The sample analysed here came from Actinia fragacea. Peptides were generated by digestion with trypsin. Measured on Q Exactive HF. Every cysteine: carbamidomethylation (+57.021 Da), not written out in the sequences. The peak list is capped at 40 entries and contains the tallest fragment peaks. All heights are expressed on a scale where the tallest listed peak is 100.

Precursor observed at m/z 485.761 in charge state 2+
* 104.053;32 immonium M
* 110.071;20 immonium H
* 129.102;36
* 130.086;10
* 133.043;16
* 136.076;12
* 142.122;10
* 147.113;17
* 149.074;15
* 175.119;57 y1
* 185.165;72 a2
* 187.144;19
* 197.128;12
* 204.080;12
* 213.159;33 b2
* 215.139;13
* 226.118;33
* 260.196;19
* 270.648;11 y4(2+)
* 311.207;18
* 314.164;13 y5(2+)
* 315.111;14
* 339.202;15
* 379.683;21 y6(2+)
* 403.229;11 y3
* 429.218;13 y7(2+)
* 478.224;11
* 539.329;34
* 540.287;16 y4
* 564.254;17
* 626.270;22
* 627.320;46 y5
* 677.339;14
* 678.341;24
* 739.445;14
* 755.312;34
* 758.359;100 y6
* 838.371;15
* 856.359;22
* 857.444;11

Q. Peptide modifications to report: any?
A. No.

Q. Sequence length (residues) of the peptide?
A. The peptide is 8 residues long.

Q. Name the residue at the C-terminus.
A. R = arginine.

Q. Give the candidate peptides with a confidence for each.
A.
1. LVMSHLDR	secure, 99%

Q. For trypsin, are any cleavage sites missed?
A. It has none.